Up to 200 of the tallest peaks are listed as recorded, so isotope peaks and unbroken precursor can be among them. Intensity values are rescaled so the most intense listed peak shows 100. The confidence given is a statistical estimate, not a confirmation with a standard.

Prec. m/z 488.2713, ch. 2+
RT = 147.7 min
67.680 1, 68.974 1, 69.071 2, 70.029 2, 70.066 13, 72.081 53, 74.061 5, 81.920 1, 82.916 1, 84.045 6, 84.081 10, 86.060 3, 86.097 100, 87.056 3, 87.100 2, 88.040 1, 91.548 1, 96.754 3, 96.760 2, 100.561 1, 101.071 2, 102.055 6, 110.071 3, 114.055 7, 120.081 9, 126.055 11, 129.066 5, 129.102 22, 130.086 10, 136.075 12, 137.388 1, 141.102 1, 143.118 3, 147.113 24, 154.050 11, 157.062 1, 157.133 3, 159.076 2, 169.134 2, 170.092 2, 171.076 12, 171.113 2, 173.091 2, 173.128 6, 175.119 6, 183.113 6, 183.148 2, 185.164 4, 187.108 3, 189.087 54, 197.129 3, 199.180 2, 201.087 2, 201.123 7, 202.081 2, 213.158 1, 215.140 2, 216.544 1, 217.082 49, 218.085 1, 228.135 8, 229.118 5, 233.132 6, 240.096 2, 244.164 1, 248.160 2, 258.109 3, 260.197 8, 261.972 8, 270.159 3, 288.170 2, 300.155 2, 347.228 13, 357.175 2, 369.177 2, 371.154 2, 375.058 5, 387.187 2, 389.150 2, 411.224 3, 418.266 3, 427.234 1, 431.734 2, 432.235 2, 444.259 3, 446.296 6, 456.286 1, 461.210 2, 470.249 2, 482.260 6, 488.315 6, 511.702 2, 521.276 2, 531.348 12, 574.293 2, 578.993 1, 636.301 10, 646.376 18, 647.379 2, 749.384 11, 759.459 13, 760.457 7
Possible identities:
  SEIDLASIK [high, 99%]
Modifications: none | Mass error: -0.4 ppm | Intensity explained: 53% | Bond coverage: 7 of 8 | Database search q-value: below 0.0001 | Protein: Annexin (TRIADDRAFT_57118, B3S0N9) | Observed mass: 974.528 Da
Peak identities: 84.045 -> imm E-H2O, 84.081 -> imm K-NH3, 86.097 -> imm L/I, 87.100 -> imm L/I 13C, 88.040 -> imm D, 102.055 -> imm E, 129.102 -> y_1-H2O, 130.086 -> y_1-NH3, 147.113 -> y_1, 159.076 -> internal AS, 189.087 -> a_2, 201.123 -> y_4-NH3(2+), 217.082 -> b_2, 218.085 -> b_2 13C, 229.118 -> internal ID, 260.197 -> y_2, 300.155 -> internal DLA, 347.228 -> y_3, 387.187 -> internal DLAS, 418.266 -> y_4, 531.348 -> y_5, 646.376 -> y_6, 647.379 -> y_6 13C, 759.459 -> y_7, 760.457 -> y_7 13C

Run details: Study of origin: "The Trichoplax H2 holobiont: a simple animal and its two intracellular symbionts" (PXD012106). organism=Trichoplax sp. H2. Sample details: material: whole animals. The peptides come from proteins digested with trypsin. Data were collected with HCD fragmentation on Q Exactive.